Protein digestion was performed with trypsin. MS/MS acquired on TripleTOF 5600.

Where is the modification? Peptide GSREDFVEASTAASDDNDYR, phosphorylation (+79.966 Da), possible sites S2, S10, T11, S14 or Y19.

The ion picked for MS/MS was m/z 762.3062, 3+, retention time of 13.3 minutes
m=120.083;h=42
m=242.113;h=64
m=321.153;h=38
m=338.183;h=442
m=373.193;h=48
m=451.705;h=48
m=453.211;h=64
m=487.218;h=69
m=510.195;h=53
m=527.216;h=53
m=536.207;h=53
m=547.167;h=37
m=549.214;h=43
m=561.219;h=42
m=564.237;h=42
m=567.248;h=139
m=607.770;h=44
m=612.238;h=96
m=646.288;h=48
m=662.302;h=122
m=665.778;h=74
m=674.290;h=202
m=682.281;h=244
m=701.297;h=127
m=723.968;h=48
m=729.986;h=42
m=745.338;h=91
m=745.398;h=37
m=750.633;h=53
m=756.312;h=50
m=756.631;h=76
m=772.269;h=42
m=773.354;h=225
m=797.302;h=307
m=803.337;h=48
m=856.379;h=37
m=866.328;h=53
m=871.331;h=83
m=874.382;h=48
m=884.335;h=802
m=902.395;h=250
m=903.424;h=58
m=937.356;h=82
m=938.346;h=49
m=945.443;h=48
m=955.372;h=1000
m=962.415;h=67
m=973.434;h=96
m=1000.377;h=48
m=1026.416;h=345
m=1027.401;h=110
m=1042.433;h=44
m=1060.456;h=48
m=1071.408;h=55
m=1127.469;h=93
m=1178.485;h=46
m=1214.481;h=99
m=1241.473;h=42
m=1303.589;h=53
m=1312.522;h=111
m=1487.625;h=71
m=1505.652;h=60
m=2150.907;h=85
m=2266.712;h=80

The modification is located at S2, i.e. GS[Phospho]REDFVEASTAASDDNDYR. The site that agrees with b7 at 871.331, b9 at 1071.408 and y11 at 1214.481 is S2 and not S10. Looking at b7 at 871.331, y10 at 1127.469 and y11 at 1214.481, the match is with S2, not with T11. y7 at 884.335, y8 at 955.372 and y9 at 1026.416 can be explained by S2 but not by S14.

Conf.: 0.99
Peaks accounted for: 338.183 y2; 453.211 y3; 567.248 y4; 682.281 y5; 797.302 y6; 884.335 y7; 955.372 y8; 1026.416 y9; 1127.469 y10; 564.237 y10 2+; 1214.481 y11; 772.269 b6; 871.331 b7; 1000.377 b8; 1071.408 b9; 536.207 b9 2+; 665.778 b12 2+; 701.297 b13 2+; 321.153 y2-NH3; 866.328 y7-H2O; 937.356 y8-H2O; 938.346 y8-NH3; 527.216 b5-H3PO4; 674.290 b6-H3PO4; 773.354 b7-H3PO4; 902.395 b8-H3PO4; 451.705 b8-H3PO4 2+; 973.434 b9-H3PO4; 487.218 b9-H3PO4 2+; 1060.456 b10-H3PO4; 1241.473 b11-H2O; 1312.522 b12-H2O; 1303.589 b13-H3PO4; 1505.652 b15-H3PO4; 756.312 precursor-H2O 3+; 756.631 precursor-NH3 3+; 120.083 immonium F